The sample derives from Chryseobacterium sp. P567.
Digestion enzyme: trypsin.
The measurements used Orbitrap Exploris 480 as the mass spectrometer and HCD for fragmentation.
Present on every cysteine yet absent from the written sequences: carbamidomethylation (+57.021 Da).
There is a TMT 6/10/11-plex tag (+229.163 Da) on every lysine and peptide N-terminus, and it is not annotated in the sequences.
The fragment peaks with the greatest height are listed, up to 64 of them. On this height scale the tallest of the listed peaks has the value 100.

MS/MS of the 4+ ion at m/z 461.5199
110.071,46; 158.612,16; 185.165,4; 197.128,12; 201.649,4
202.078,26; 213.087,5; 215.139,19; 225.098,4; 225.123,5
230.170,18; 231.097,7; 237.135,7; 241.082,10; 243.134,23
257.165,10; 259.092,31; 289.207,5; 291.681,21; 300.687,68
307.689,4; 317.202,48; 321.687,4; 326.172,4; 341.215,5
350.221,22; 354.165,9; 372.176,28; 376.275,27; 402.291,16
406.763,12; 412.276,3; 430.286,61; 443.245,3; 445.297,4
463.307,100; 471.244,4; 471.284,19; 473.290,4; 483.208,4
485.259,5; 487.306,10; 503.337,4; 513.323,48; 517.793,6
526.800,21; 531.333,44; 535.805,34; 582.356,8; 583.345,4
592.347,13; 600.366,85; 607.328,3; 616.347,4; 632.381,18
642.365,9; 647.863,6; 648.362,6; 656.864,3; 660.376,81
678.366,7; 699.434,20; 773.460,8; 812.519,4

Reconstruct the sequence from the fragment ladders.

Precursor neutral mass is 1842.050 Da (m/z 461.5199, charge state 4+).

The y-ion series, read from the C-terminus, with a start of 19.018 (water plus a proton):
y1 376.275: +357.257 = K(+229.16)
y2 463.307: +87.032 = S
y3 600.366: +137.059 = H
y4 699.434: +99.068 = V
y5 812.519: +113.085 = L/I
From the last y ion up to MH+: 1030.54 = an unresolved gap

b ions in order from the N-terminus, measured from a proton (1.007):
b1 317.202: +316.195 = S with the terminal +229.16
b2 430.286: +113.084 = L/I
b3 531.333: +101.047 = T
b4 660.376: +129.043 = E
b5 773.460: +113.084 = L/I

The complement of y 812.519 lies 258.09 from b 773.460: tentatively E + E

Sequence with mass gaps: SLTEL<gap 258.09>LVHSK. L stands for leucine or isoleucine, which have the same mass.

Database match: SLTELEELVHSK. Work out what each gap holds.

EE accounts for the 258.09 gap (calc. 258.085).
Peptide mass: 1842.050 Da (calculated).

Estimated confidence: confident, 99%
Annotation: 463.307 y2; 600.366 y3; 660.376 b4; 300.687 y3++; 430.286 b2; 513.323 b3-H2O; 317.202 b1; 110.071 immonium H; 531.333 b3; 535.805 y7++; 259.092 internal EE; 372.176 internal ELE; 376.275 y1; 243.134 internal EL; 350.221 y4++; 291.681 y3-H2O++; 526.800 y7-H2O++; 699.434 y4; 215.139 internal LT; 471.284 y6++; 632.381 a4; 230.170 whole tag; 402.291 a2; 592.347 y8++; 197.128 internal LT-H2O; 406.763 y5++; 241.082 internal EE-H2O; 354.165 internal ELE-H2O; 642.365 b4-H2O; 773.460 b5; 582.356 y3-H2O; 237.135 internal VH; 231.097 internal TE; 648.362 y9-NH3++; 647.863 y9-H2O++; 213.087 internal TE-H2O; 289.207 a1; 225.123 internal EL-H2O; 485.259 internal LEEL; 341.215 y4-H2O++; 503.337 a3; 225.098 internal HS; 583.345 y3-NH3; 812.519 y5; 445.297 y2-H2O; 471.244 internal EELV; 656.864 y9++; 412.276 b2-H2O